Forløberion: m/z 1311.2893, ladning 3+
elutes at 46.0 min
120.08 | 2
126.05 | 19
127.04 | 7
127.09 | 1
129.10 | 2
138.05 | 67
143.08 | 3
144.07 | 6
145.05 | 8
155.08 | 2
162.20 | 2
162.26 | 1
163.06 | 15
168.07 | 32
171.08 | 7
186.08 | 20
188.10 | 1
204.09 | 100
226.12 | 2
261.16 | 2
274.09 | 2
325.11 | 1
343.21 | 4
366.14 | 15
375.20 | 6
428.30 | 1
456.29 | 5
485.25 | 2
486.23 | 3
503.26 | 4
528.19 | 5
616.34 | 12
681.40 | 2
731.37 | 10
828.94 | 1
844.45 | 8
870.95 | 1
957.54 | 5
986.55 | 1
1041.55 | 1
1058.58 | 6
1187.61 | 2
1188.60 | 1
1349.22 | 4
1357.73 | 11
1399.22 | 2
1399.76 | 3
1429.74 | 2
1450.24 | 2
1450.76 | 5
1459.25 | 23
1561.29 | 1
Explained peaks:
y2 +NK 261.16
y3 +N 375.20
y3^2 188.10
y4 +Q 503.26
y5 +L 616.34
y6 +D 731.37
y7 +L 844.45
y8 +L 957.54
y9 +T 1058.58
b3 +VSR 343.21
b4 +I 456.29
b6 +PQ 681.40
b9 +GTF 986.55
b11 +SN 1187.61
b13 +LE 1429.74
b15^2 +NL 828.94
y1-18 129.10
y4-17 486.23
b16-17^2 870.95
a4 428.30
oxonium HexNAc fragment 138.05
oxonium HexNAc fragment 144.07
oxonium HexNAc-2H2O 168.07
oxonium HexNAc-H2O 186.08
oxonium HexNAc 204.09
oxonium HexHexNAc 366.14
oxonium Hex2HexNAc 528.19
Y0^2 1357.73
Y1^2 1459.25
int. PQ 226.12
imm F 120.08
Proposed sequence: VSRIPQGTFSNLEN(+1216.42)LTLLDLQNNK isolated at M+1 (confidence 0.90)
PTMs: an N-glycan of composition HexNAc2Hex5 on N14
Molecular formula: C164H272N36O74
Calculated monoisotopic mass: 3929.8628 Da
Backbone bonds with an ion: 14 of 23
Protein match: Keratocan (KERA, O60938)
Residues: 154-177
Observed mass: 3930.846 Da (M+1 peak)

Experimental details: Species: Homo sapiens. Recorded for this sample: clinical group: pseudoexfoliation glaucoma. Digestion protease: trypsin. Mass spectrometer: Q Exactive. Fragmentation method: HCD.